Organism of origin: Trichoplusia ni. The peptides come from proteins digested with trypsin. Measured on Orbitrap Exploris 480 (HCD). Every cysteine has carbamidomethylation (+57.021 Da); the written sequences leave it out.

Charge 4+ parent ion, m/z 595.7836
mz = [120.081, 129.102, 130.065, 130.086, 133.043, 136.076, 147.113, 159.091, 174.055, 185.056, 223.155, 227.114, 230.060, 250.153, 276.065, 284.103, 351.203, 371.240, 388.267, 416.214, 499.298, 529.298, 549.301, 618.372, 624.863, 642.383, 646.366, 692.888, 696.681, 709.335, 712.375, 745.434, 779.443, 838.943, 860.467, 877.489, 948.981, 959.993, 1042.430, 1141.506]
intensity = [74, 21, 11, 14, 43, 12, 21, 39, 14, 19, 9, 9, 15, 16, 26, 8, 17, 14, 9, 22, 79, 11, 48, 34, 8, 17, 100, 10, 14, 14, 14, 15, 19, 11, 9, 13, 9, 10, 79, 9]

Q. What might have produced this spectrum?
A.
1) CDWNQYEHINQIHLLGPDK - 0.99

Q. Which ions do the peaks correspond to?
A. 129.10 y1-H2O; 130.09 y1-NH3; 133.04 a1; 136.08 immonium Y; 147.11 y1; 159.09 immonium W; 276.07 b2; 416.21 y4; 529.30 y5; 642.38 y6; 692.89 y12^2+; 779.44 y7; 838.94 y14^2+; 959.99 y16^2+